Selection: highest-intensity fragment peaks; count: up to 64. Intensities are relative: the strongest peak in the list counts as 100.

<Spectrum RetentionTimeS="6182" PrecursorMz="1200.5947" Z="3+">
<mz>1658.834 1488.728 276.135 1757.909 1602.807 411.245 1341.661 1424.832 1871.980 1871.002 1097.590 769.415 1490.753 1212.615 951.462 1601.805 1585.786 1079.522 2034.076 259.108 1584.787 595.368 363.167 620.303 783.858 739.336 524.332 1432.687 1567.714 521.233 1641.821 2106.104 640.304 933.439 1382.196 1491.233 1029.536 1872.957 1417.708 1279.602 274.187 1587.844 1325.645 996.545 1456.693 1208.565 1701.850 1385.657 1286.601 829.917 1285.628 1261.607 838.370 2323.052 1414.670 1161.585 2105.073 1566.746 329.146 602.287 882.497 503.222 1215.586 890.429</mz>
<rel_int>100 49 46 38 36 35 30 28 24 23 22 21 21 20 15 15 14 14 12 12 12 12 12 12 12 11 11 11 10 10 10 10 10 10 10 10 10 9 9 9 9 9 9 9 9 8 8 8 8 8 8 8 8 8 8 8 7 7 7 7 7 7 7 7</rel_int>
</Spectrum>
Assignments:
y26²⁺: 1490.753
b2 +FQ: 276.135
b3 +S: 363.167
b5 +SA: 521.233
b6 +V: 620.303
b8 +M[Oxidation]A: 838.370
b9 +L: 951.462
b10 +Q: 1079.522
b11 +E: 1208.565
b12 +A: 1279.602
b28²⁺: 1566.746
b2-NH3: 259.108
b5-H2O: 503.222
b6-H2O: 602.287
b9-H2O: 933.439
b12-H2O: 1261.607
b13-H2O: 1417.708
b25-H2O²⁺: 1385.657
internal QEA: 329.146
Assignment: FQSSAVM[Oxidation]ALQEAREAYLVGLFEDTN[Deamidated]LC[Carbamidomethyl]AIHAK (prob. 40%); FQSSAVM[Oxidation]ALQEAREAYLVGLFEDTNLC[Carbamidomethyl]AIHAK at M+1 (prob. 25%)
Measured neutral mass: 3598.762 Da

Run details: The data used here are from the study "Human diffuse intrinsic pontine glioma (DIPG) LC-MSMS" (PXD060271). Organism of origin: Homo sapiens. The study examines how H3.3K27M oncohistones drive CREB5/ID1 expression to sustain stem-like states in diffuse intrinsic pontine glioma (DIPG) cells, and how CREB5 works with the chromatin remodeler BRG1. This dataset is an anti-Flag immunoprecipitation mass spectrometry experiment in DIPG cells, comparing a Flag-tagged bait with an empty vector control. The enzyme used for digestion was trypsin. Acquisition details: instrument Q Exactive HF, fragmentation HCD.